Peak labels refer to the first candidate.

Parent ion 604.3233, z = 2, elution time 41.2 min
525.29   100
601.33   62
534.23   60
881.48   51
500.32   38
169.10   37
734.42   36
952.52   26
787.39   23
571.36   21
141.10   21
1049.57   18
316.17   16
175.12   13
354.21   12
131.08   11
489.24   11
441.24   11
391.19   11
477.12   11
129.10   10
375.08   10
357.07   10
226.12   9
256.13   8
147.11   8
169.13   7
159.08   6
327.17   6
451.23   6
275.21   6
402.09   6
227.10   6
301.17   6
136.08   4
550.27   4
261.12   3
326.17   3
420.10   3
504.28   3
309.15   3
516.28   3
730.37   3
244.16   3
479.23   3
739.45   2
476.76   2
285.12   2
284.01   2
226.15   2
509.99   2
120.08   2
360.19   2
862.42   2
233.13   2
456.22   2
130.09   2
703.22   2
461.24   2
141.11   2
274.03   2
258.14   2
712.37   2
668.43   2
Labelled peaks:
y_1 +K 147.11
y_2 +K 275.21
y_4 +PQ 500.32
y_5 +A 571.36
y_6 +Y 734.42
y_7 +F 881.48
y_7 2+ 441.24
y_8 +A 952.52
y_8 2+ 476.76
y_9 +P 1049.57
y_9 2+ 525.29
b_2 +SA 159.08
b_3 +P 256.13
b_4 +A 327.17
y_1-H2O 129.10
y_1-NH3 130.09
b_4-H2O 309.15
b_5-H2O 456.22
a_2 131.08
internal AP-CO 141.10
internal AP 169.10
internal PQ 226.12
internal PAF 316.17
internal PQK 354.21
internal PAFY 479.23
internal PAFYA 550.27
imm(F) 120.08
imm(Y) 136.08
Top candidate: SAPAFYAPQKK
Probability: 0.99
Close rivals: none close
Mods: none; Elemental formula: C57H86N14O15; Bonds covered: 8 of 10; Observed mass: 1206.632 Da

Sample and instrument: Organism of origin: Homo sapiens. Ion dissociation was performed by HCD.